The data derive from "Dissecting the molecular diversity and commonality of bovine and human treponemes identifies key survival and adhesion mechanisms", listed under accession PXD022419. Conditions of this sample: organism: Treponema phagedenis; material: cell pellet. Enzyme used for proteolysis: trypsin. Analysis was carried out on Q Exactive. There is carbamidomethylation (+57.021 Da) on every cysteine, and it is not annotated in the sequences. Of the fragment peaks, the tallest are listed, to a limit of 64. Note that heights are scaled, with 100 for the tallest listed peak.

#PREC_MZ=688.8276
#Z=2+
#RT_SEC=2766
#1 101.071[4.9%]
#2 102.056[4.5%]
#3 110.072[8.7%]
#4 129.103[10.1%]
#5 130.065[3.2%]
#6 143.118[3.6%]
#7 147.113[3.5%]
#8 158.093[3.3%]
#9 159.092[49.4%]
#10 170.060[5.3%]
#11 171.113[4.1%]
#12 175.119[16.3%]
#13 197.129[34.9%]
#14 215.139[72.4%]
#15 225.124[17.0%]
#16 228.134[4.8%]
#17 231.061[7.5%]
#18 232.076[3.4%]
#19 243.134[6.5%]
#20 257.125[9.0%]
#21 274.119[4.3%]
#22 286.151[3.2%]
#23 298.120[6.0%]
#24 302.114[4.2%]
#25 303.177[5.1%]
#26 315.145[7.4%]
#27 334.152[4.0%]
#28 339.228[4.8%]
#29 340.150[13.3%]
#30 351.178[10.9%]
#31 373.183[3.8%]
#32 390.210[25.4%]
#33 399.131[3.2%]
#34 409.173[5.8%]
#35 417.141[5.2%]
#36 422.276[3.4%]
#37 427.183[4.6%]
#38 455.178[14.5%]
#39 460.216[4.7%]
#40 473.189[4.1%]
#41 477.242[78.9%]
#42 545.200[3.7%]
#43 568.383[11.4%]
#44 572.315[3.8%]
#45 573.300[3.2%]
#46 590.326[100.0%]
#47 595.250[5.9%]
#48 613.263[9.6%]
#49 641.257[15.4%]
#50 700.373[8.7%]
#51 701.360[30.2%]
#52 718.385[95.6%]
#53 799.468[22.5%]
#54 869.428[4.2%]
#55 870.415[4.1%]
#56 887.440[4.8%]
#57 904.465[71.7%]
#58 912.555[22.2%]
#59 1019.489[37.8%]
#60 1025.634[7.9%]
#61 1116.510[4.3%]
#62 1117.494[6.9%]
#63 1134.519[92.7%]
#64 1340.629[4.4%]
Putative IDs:
#1 EIDDWQLSSQR (secure, 99%)
Formula: C58H89N17O22; Calculated monoisotopic mass: 1375.6368 Da; Precursor mass error: +2.8 ppm; Intensity explained: 79%; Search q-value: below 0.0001; Source protein: MotB (motB, Q56332); Measured neutral mass: 1375.641 Da
Peak assignments:
mz,ion
175.119,y1
303.177,y2
390.210,y3
477.242,y4
590.326,y5
718.385,y6
904.465,y7
1019.489,y8
1134.519,y9
243.134,b2
473.189,b4
158.093,y1-NH3
286.151,y2-NH3
373.183,y3-NH3
460.216,y4-NH3
572.315,y5-H2O
573.300,y5-NH3
700.373,y6-H2O
701.360,y6-NH3
887.440,y7-NH3
1116.510,y9-H2O
1117.494,y9-NH3
225.124,b2-H2O
340.150,b3-H2O
455.178,b4-H2O
641.257,b5-H2O
102.056,a1
215.139,a2
231.061,int. DD
274.119,int. DW-CO
302.114,int. DW
315.145,int. WQ
417.141,int. DDW
545.200,int. DDWQ
101.071,Imm-Q
159.092,Imm-W